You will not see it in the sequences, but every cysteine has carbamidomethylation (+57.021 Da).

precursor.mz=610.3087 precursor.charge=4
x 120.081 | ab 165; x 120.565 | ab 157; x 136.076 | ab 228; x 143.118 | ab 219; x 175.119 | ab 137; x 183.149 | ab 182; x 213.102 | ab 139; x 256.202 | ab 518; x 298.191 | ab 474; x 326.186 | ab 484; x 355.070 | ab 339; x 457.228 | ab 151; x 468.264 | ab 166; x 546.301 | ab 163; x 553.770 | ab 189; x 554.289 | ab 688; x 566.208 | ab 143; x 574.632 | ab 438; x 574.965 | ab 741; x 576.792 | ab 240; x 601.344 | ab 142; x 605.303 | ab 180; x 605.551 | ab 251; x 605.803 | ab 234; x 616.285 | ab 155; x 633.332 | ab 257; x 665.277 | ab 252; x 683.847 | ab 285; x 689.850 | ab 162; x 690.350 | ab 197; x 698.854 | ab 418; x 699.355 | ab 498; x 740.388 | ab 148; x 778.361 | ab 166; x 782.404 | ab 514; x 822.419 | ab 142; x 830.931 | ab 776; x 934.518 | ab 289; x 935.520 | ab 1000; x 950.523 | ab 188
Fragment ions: 782.404 [y14(2+)], 830.931 [y15(2+) +P], 554.289 [y15(3+)], 566.208 [b5], 665.277 [b6 +V], 778.361 [b7 +L], 822.419 [y15-NH3(2+)], 605.803 [precursor-H2O(4+)], 136.076 [imm(Y)]
Sequence: ASDEYVLPPLEANDLDEHLIGK - weak

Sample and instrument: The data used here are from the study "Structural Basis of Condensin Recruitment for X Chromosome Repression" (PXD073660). organism=Caenorhabditis elegans. Sample details: treatment: BS3 cross-linking; dose: 0.5 mM BS3; extract: in-gel trypsin digest of cross-linked bands. The proteins had been digested by trypsin. Spectrometer: Orbitrap Ascend.